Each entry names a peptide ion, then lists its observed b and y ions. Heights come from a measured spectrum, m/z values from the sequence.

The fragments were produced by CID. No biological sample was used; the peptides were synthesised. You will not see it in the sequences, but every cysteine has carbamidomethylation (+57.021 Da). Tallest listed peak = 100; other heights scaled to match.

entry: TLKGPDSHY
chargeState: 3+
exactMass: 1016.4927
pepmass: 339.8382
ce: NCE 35
mzs: [182.081,215.139,306.671,309.630,400.255,402.188,406.172,418.717,458.730,521.199,675.273]
intensities: [3,8,3,2,1,100,4,4,51,3,5]
annotation: ["y1","b2","b6++","y5++","b4","y7++","y3","b8++","y8++","y4","y6"]

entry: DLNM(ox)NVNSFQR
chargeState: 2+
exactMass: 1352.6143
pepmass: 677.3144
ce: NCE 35
mzs: [229.118,303.178,343.161,432.720,450.246,490.197,506.237,537.278,563.259,604.240,619.801,651.321,703.308,750.389,817.351,864.432,904.383,1011.468,1051.451,1125.511,1179.510]
intensities: [2,12,7,2,20,11,6,37,63,14,13,100,38,21,14,37,11,18,7,6,10]
annotation: ["b2","y2","b3","y7++","y3","b4","y8++","y4","y9++","b5","y10++","y5","b6","y6","b7","y7","b8","y8","b9","y9","b10"]

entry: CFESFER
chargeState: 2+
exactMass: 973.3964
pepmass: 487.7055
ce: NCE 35
mzs: [175.119,304.162,308.106,437.149,451.230,524.181,538.262,667.305,800.292,814.373]
intensities: [6,9,27,22,14,3,52,100,2,5]
annotation: ["y1","y2","b2","b3","y3","b4","y4","y5","b6","y6"]

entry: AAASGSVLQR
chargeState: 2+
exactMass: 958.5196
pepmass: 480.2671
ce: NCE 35
mzs: [143.081,175.119,214.119,301.151,303.178,330.195,358.172,373.711,409.230,416.262,445.204,515.330,544.273,602.362,657.357,659.383,746.416,785.415,817.453]
intensities: [8,13,18,25,30,3,11,7,100,52,18,24,17,38,16,83,72,19,45]
annotation: ["b2","y1","b3","b4","y2","y6++","b5","y7++","y8++","y3","b6","y4","b7","y5","b8","y6","y7","b9","y8"]

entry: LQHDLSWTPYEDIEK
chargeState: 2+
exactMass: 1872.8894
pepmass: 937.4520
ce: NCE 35
mzs: [379.209,389.239,494.236,497.740,504.266,590.780,607.320,621.301,633.309,694.352,748.351,796.372,816.881,864.399,880.431,893.425,981.479,994.473,1180.552,1241.595,1267.584,1370.638,1380.668,1485.664,1495.695,1598.749,1632.754,1727.791]
intensities: [5,5,11,1,7,2,32,1,2,18,3,3,100,2,43,94,44,62,31,3,50,5,18,8,19,3,10,3]
annotation: ["b3","y3","b4","y8++","y4","y9++","b5","b10++","y5","b6","y12++","y6","y13++","b14++","b7","y7","b8","y8","y9","b10","y10","b11","y11","b12","y12","b13","y13","b14"]

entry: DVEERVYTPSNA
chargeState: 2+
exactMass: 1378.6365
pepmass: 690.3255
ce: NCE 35
mzs: [291.130,388.183,489.230,583.278,629.289,632.812,645.802,652.294,728.357,751.362,891.421,907.463,992.468,1176.553]
intensities: [1,62,35,3,2,2,13,5,7,1,43,1,100,2]
annotation: ["y3","y4","y5","y10++","b5","y11++","b11++","y6","b6","y7","b7","y8","b8","b10"]

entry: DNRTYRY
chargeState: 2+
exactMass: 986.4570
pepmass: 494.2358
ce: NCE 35
mzs: [338.182,386.178,403.699,436.722,501.246,602.293,650.289]
intensities: [1,1,3,100,1,3,1]
annotation: ["y2","b3","b6++","y6++","y3","y4","b5"]

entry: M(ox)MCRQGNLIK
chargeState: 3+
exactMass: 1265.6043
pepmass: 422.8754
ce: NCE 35
mzs: [147.113,187.144,260.197,272.676,279.083,298.111,362.140,373.281,390.651,414.756,439.114,447.673,487.324,494.771,504.215,544.345,560.292,560.757,595.215,672.404,1007.422]
intensities: [6,2,2,1,6,4,4,3,4,11,4,4,6,100,20,7,7,6,5,3,2]
annotation: ["y1","y3++","y2","y5++","b2","b4++","b5++","y3","b6++","y7++","b3","b7++","y4","y8++","b8++","y5","y9++","b9++","b4","y6","b8"]

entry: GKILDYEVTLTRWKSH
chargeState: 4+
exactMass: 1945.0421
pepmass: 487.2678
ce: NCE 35
mzs: [156.077,186.124,279.145,343.526,345.695,371.204,376.549,407.720,410.216,412.292,419.563,459.750,464.262,473.917,510.274,512.260,514.785,527.319,549.954,557.283,564.320,587.649,597.665,628.841,630.348,690.382,710.373,767.886,819.425,918.493]
intensities: [1,3,2,8,2,2,20,14,6,9,2,4,19,15,3,7,100,10,3,2,55,17,2,13,2,7,4,4,14,2]
annotation: ["y1","b2","y4++","y8+++","b6++","y3","y9+++","y6++","b7++","b4","y10+++","b8++","y7++","y11+++","b9++","y12+++","y8++","b5","y13+++","y4","y9++","y14+++","b15+++","y10++","y15+++","b6","y11++","y12++","b7","b8"]

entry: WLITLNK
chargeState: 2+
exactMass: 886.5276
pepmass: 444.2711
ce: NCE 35
mzs: [261.156,300.171,374.240,413.255,475.287,514.302,588.372,701.456]
intensities: [1,40,3,8,18,2,100,8]
annotation: ["y2","b2","y3","b3","y4","b4","y5","y6"]